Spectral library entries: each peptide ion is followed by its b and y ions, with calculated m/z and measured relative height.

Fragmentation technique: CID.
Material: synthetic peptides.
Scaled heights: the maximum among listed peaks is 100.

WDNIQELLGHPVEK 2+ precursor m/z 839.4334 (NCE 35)
276.155 7 y2
302.114 4 b2
375.224 5 y3
416.156 18 b3
472.277 83 y4
511.287 3 y9^2
529.241 13 b4
575.317 4 y10^2
603.799 2 b10^2
609.336 19 y5
652.325 2 b11^2
657.299 4 b5
666.357 100 y6
688.880 68 y12^2
746.394 11 y13^2
766.381 8 b13^2
779.441 54 y7
786.342 10 b6
892.525 31 y8
899.426 11 b7
1012.510 19 b8
1021.568 43 y9
1069.531 6 b9
1149.626 47 y10
1206.590 94 b10
1262.710 10 y11
1376.753 5 y12
1402.711 14 b12
1491.780 1 y13
1531.754 7 b13

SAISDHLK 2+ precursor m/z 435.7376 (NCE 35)
147.113 3 y1
159.076 15 b2
260.197 6 y2
272.160 9 b3
356.703 100 y6^2
359.193 3 b4
392.222 14 y7^2
397.256 6 y3
474.219 1 b5
512.283 11 y4
599.315 98 y5
611.278 5 b6
712.399 70 y6
724.362 9 b7

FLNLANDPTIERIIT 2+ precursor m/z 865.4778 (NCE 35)
375.203 10 b3
471.785 1 y8^2
488.287 8 b4
502.335 9 y4
559.324 7 b5
621.838 1 y11^2
631.377 20 y5
673.367 5 b6
678.380 1 y12^2
692.865 21 b12^2
735.402 29 y13^2
744.461 5 y6
749.407 86 b13^2
788.394 35 b7
791.944 29 y14^2
805.949 100 b14^2
845.509 2 y7
942.562 48 y8
986.494 2 b9
1057.589 15 y9
1099.578 8 b10
1171.632 26 y10
1228.621 6 b11
1242.669 20 y11
1355.753 5 y12
1384.722 5 b12
1469.796 2 y13
1497.806 6 b13

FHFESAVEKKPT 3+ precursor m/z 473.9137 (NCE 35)
173.110 1 y3^2
217.118 10 y2
237.158 2 y4^2
285.135 44 b2
301.679 2 y5^2
345.213 6 y3
351.213 12 y6^2
360.161 3 b6^2
386.732 5 y7^2
409.695 3 b7^2
430.248 19 y8^2
432.203 7 b3
494.769 7 y9^2
538.264 3 b9^2
561.246 4 b4
568.303 100 y10^2
602.351 17 y5
636.833 8 y11^2
648.278 2 b5
650.838 38 b11^2
701.419 8 y6
719.315 14 b6
772.456 2 y7
818.383 4 b7
859.488 2 y8
947.426 1 b8

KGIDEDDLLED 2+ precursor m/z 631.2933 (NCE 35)
263.087 7 y2
329.656 2 b6^2
376.171 4 y3
387.169 2 b7^2
414.235 2 b4
443.711 6 b8^2
489.255 2 y4
500.253 11 b9^2
543.277 4 b5
564.775 100 b10^2
604.282 3 y5
658.304 2 b6
719.309 1 y6
773.331 4 b7
848.352 2 y7
886.415 20 b8
999.499 41 b9
1128.542 4 b10
1133.484 1 y10

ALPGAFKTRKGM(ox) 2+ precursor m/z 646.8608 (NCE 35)
477.763 1 y8^2
535.827 3 b10^2
554.800 100 y10^2
557.308 2 b6
564.338 3 b11^2
608.318 3 y5
611.342 2 y11^2
736.413 2 y6
883.482 3 y7
1011.540 1 y9
1108.593 3 y10

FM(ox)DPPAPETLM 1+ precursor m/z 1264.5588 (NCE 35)
590.285 23 y5
661.323 2 y6
675.281 35 b6
758.375 7 y7
855.428 100 y8
901.376 11 b8
970.455 21 y9
1002.424 14 b9
1115.508 65 b10